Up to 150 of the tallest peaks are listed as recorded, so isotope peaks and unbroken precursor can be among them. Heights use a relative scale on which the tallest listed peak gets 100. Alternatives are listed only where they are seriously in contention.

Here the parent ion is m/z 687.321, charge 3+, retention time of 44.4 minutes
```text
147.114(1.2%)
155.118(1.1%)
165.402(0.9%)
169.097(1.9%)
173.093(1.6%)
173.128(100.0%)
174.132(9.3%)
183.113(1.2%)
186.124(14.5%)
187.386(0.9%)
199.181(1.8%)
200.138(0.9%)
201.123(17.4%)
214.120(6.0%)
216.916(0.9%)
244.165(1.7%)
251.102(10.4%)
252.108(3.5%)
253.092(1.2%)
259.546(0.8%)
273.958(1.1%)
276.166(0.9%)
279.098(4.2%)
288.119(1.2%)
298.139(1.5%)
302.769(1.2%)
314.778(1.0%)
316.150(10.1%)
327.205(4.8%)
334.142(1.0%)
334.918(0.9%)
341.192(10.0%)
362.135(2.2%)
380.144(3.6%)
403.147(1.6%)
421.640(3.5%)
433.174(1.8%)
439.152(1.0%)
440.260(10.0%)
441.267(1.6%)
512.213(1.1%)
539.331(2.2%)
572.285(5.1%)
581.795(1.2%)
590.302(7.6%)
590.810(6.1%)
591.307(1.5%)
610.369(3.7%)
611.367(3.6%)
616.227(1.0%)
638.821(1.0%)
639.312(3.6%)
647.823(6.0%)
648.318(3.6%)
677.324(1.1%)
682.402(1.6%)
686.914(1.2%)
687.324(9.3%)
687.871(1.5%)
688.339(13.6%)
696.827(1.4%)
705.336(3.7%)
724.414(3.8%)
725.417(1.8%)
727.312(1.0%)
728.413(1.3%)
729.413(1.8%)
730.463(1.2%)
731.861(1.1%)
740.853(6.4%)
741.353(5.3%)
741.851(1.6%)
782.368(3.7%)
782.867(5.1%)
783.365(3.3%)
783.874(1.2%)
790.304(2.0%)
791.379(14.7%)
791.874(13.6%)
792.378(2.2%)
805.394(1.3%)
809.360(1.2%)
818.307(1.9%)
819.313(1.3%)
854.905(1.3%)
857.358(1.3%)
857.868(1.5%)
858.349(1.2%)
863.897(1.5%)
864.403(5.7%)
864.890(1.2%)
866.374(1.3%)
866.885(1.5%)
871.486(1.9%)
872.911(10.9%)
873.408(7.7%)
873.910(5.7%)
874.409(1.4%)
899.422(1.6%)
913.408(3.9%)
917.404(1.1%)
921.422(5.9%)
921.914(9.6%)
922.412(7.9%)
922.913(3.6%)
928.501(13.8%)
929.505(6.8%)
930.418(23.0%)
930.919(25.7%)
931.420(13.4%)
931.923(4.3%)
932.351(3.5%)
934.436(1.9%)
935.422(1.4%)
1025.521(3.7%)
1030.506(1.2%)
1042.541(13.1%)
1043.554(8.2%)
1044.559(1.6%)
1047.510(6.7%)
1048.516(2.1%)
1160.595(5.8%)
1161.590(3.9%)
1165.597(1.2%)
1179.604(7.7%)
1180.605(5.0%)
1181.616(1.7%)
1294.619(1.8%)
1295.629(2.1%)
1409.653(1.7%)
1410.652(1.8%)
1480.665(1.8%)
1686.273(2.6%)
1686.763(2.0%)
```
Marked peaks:
y1	147.114
internal-TA	173.093
a2	173.128
a2 13C	174.132
b2-H2O	183.113
b2	201.123
internal-DY-CO	251.102
internal-HN	252.108
internal-DH	253.092
internal-DY	279.098
internal-TAD	288.119
b3-H2O	298.139
b3	316.150
y2	341.192
internal-DYT-H2O	362.135
internal-DYT	380.144
internal-TADD	403.147
y3	440.260
y3 13C	441.267
y4	539.331
y10-NH3^2+	581.795
y10^2+	590.302
y5	610.369
y11-H2O^2+	638.821
y11-NH3^2+	639.312
y11^2+	647.823
prec^3+	687.324
y12-NH3^2+	696.827
y12^2+	705.336
y6	724.414
y6 13C	725.417
y13^2+	740.853
y13^2+ 13C	741.353
y13^2+ 13C2	741.851
y14-H2O^2+	782.368
y14-NH3^2+	782.867
y14-NH3^2+ 13C	783.365
y14-NH3^2+ 13C2	783.874
y14^2+	791.379
y14^2+ 13C	791.874
y14^2+ 13C2	792.378
y15-H2O^2+	863.897
y15-NH3^2+	864.403
y7	871.486
y15^2+	872.911
y15^2+ 13C	873.408
y15^2+ 13C2	873.910
y15^2+ 13C3	874.409
y16-H2O^2+	921.422
y16-NH3^2+	921.914
y16-NH3^2+ 13C	922.412
y16-NH3^2+ 13C2	922.913
y8	928.501
y8 13C	929.505
y16^2+	930.418
y16^2+ 13C	930.919
y16^2+ 13C2	931.420
y16^2+ 13C3	931.923
y9-NH3	1025.521
y9	1042.541
y10	1179.604
y10 13C	1180.605
y10 13C2	1181.616
y11	1294.619
y11 13C	1295.629
y12	1409.653
y12 13C	1410.652
y13	1480.665
Top hit: TVDYTADDHNGFNAVVH(cam)K, probability 80%; or TVDYTADDHNGFNAVVHK(cam), probability 5%
Protein: GEO11286p1 (CG7072, Q5U126)
Location: 93-110
Taxon: Drosophila melanogaster

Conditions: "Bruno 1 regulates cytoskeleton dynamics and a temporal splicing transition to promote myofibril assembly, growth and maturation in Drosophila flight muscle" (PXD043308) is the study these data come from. The sample was taken from Drosophila melanogaster. Digestion protease: trypsin. MS2 spectra: HCD, acquired on Q Exactive HF.